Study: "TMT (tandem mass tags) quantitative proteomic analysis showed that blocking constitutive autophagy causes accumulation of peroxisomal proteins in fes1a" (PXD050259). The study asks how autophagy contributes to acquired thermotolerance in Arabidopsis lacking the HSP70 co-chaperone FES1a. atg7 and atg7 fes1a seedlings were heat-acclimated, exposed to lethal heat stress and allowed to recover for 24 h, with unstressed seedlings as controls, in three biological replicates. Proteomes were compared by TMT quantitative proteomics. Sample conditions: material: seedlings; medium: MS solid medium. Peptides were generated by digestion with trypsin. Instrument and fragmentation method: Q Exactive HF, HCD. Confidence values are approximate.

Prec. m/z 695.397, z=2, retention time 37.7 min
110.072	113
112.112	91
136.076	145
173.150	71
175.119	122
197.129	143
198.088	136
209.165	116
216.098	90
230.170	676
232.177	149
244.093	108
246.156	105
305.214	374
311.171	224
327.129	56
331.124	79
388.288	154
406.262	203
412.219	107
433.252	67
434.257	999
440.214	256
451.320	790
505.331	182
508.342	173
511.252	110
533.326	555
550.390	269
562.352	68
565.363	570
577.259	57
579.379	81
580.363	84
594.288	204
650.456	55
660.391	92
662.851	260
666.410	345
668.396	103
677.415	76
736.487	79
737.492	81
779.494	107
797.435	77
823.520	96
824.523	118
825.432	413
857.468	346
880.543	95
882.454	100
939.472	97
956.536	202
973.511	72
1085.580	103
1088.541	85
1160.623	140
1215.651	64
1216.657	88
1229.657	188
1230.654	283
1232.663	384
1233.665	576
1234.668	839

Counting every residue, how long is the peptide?
7 residues in total.

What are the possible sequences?
[TMTpro]-EVYEGGK[TMTpro]
Confidence: 0.95
Lower-ranked matches: none in contention

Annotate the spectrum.
  136.076 immonium Y
  244.093 int(EGG)
  305.214 tag ion
  406.262 a1
  434.257 b1
  451.320 y1
  505.331 a2
  508.342 y2
  533.326 b2
  565.363 y3
  668.396 a3
  797.435 a4
  825.432 b4
  857.468 y5
  882.454 b5
  939.472 b6
  956.536 y6

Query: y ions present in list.
y1, y2, y3, y5 and y6.

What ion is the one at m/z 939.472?
The peak at m/z 939.472 comes from b6, that is, the first 6 residues (EVYEGG), charge 1+.

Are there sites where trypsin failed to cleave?
The peptide contains none.

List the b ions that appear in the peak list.
b1, b2, b4, b5 and b6.